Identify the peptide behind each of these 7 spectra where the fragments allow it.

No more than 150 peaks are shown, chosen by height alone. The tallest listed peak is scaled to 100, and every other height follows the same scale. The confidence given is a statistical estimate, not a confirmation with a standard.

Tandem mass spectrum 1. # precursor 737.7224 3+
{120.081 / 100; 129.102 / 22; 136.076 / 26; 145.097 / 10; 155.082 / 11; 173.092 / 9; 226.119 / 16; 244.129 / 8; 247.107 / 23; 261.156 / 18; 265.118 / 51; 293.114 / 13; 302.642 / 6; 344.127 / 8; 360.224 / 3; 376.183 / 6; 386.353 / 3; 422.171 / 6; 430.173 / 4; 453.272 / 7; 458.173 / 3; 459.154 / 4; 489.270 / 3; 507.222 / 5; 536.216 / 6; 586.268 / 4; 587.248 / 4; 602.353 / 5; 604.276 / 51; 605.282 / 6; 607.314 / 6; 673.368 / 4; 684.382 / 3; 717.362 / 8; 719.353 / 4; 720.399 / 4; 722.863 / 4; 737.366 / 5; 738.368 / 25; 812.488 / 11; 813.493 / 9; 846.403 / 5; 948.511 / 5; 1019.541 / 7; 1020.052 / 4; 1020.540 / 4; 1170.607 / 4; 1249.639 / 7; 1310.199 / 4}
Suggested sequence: no peptide assigned

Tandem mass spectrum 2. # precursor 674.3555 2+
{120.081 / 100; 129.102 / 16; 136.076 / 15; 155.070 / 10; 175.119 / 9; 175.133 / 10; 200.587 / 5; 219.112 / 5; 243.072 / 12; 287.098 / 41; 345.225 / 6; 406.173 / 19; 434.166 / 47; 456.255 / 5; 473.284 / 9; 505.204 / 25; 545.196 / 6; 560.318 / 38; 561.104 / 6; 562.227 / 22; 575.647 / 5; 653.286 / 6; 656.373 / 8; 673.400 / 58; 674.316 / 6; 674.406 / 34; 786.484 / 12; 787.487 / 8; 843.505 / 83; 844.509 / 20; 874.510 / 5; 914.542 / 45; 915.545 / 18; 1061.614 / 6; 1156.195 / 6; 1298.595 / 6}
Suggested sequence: M[+15.9949]ATNAAAQNAIKK
Est. probability: 0.50
Peak identities: 129.102 (y1-H2O), 406.173 (a4), 434.166 (b4), 505.204 (b5), 843.505 (y8), 844.509 (y8 13C), 914.542 (y9), 915.545 (y9 13C)

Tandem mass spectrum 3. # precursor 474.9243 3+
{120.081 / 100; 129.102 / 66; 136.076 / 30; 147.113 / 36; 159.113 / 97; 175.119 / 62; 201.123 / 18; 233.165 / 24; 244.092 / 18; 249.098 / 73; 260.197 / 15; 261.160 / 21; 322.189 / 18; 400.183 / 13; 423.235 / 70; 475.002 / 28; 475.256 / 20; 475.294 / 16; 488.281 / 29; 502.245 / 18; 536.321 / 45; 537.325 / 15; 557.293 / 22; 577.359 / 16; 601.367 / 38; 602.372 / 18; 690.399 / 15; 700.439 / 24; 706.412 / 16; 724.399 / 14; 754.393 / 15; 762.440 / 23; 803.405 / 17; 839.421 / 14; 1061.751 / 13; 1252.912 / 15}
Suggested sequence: IKNEVDSTLTFR
Est. probability: 0.95
Modifications: none
Calculated monoisotopic mass: 1421.7514 Da
Error: -0.3 ppm
Stretches of unproven order: I1-V5, S7-T8
Peak identities: 120.081 (immonium F), 175.119 (y1), 322.189 (y2), 423.235 (y3), 536.321 (y4), 537.325 (y4 13C), 724.399 (y6), 839.421 (y7)

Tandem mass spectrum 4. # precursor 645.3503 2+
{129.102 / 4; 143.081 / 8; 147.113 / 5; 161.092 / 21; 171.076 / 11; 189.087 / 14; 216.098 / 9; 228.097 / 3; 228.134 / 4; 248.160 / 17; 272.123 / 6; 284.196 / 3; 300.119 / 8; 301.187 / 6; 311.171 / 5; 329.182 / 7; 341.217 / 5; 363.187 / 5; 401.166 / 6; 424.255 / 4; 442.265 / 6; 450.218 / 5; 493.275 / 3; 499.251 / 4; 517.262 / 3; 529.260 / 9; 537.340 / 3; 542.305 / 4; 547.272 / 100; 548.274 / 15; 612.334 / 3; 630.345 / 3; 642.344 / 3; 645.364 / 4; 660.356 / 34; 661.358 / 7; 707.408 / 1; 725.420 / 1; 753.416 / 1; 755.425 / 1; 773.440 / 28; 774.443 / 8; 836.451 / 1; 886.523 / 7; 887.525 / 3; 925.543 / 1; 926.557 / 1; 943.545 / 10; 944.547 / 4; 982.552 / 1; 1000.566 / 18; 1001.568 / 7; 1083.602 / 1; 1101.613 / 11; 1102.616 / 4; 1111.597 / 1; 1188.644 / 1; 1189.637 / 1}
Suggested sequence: M[+15.9949]AQGLIEVERK
Est. probability: 0.80
Peak identities: 147.113 (y1), 642.344 (y5-H2O), 660.356 (y5), 661.358 (y5 13C), 755.425 (y6-H2O), 773.440 (y6), 774.443 (y6 13C), 886.523 (y7), 887.525 (y7 13C), 925.543 (y8-H2O), 943.545 (y8), 944.547 (y8 13C)

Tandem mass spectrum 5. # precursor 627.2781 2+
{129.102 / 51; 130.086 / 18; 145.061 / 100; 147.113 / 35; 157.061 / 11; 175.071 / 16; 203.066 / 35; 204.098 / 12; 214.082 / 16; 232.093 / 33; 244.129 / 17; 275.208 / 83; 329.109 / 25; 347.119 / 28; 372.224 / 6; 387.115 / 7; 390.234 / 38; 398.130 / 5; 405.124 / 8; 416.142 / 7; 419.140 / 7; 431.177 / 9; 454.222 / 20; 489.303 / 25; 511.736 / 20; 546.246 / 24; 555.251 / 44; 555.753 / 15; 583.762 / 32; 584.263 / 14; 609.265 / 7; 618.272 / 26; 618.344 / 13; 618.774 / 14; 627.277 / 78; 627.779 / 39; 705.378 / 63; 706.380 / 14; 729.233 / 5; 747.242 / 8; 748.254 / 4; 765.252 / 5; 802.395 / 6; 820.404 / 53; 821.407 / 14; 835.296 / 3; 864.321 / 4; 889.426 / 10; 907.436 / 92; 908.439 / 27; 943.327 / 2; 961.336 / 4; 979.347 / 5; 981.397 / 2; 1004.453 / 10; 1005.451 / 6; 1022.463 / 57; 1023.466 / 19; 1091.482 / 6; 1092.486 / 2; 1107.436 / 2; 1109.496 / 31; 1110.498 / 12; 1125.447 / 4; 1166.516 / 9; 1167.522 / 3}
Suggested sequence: SGSGEIGSETSDK
Est. probability: 0.60
Peak identities: 129.102 (y1-H2O), 130.086 (y1-NH3), 145.061 (b2), 147.113 (y1), 175.071 (int. SD-CO), 203.066 (int. SD), 204.098 (a3), 214.082 (b3-H2O), 232.093 (b3), 244.129 (y2-H2O), 511.736 (y10++), 546.246 (y11-H2O++), 555.251 (y11++), 555.753 (y11++ 13C), 583.762 (y12++), 584.263 (y12++ 13C), 618.272 (p-H2O++), 618.774 (p-H2O++ 13C), 627.277 (p++), 627.779 (p++ 13C), 1004.453 (y10-H2O), 1005.451 (y10-H2O 13C), 1022.463 (y10), 1023.466 (y10 13C), 1091.482 (y11-H2O), 1092.486 (y11-H2O 13C), 1107.436 (b12), 1109.496 (y11), 1110.498 (y11 13C), 1166.516 (y12), 1167.522 (y12 13C)

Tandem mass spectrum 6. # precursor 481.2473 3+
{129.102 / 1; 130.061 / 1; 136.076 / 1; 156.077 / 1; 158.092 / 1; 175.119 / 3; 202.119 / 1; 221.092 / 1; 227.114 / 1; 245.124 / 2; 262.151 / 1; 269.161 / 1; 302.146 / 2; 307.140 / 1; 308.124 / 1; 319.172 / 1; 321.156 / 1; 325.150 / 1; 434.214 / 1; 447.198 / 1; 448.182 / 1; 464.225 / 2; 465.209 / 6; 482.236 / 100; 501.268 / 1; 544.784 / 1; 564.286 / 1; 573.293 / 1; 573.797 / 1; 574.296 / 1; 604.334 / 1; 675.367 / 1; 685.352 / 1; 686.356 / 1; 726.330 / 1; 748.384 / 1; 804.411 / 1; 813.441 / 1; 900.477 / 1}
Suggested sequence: unassigned

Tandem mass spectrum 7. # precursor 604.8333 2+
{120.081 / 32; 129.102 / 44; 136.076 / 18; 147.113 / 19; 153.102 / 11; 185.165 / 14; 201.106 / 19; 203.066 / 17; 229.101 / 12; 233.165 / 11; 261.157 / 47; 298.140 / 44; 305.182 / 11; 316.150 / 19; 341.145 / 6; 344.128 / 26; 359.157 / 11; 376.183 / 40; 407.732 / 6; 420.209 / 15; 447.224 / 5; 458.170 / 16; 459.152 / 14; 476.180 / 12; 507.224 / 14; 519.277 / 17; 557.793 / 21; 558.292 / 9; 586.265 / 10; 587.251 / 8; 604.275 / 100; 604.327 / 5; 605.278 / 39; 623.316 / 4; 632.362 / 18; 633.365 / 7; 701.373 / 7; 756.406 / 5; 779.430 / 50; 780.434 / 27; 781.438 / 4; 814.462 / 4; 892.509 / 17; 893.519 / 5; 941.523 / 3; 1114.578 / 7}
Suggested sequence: no confident match

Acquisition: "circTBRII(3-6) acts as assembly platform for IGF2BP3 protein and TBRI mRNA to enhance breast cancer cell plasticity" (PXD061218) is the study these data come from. Sample organism: Homo sapiens. The study asks how a circular RNA from the TGF-β type II receptor gene, circTGFBR2(3-6), enhances TGF-β/SMAD signalling and EMT in breast cancer cells. To find its protein partners, MDA-MB-231 cell lysates were pulled down with a biotinylated probe against the circRNA back-splice junction or a LacZ control probe, and the captured proteins were identified by mass spectrometry. The deposited run is a single combined search result. Protease for the digest: trypsin. Data were collected with HCD fragmentation on Orbitrap Exploris 480.